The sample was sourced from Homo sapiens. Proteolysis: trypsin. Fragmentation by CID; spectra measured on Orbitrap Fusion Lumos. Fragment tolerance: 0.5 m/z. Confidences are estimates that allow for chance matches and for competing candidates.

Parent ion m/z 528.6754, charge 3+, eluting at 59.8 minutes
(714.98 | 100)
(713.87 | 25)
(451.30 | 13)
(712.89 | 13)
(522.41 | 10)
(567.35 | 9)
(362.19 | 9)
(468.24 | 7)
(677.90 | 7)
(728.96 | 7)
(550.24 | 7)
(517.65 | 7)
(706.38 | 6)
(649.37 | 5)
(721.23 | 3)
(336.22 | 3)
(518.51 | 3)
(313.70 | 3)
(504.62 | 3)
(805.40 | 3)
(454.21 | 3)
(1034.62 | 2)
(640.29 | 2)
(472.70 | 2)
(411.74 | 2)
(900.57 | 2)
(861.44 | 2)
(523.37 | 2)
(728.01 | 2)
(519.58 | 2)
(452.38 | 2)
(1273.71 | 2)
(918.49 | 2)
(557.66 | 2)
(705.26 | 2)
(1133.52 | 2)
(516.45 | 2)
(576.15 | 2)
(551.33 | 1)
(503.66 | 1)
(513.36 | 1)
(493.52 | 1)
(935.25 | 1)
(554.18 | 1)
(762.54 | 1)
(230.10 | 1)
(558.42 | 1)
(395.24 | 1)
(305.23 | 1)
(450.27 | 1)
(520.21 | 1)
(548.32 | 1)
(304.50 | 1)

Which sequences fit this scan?
(+304.21)-FRDVIVVK(+304.21)
Confidence in the match: 0.99
Other possibilities: none

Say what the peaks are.
362.19 [b(3) 2+], 411.74 [b(4) 2+], 451.30 [y(1)], 468.24 [b(5) 2+], 517.65 [b(6) 2+], 550.24 [y(2)], 551.33 [y(2) M+1], 567.35 [b(7) 2+ or y(7) 2+], 649.37 [y(3)], 706.38 [b(3)-NH3], 762.54 [y(4)], 805.40 [b(4)-NH3], 861.44 [y(5)], 1034.62 [b(6)]

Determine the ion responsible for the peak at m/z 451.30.
Peak at m/z 451.30, assigned y(1): the last residue (K), charge 1+.

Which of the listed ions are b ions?
b3, b4, b5 and b6.

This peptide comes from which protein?
Titin (TTN, Q8WZ42), residues 26722 to 26729.

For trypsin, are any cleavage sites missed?
Missed sites: 1, after R2.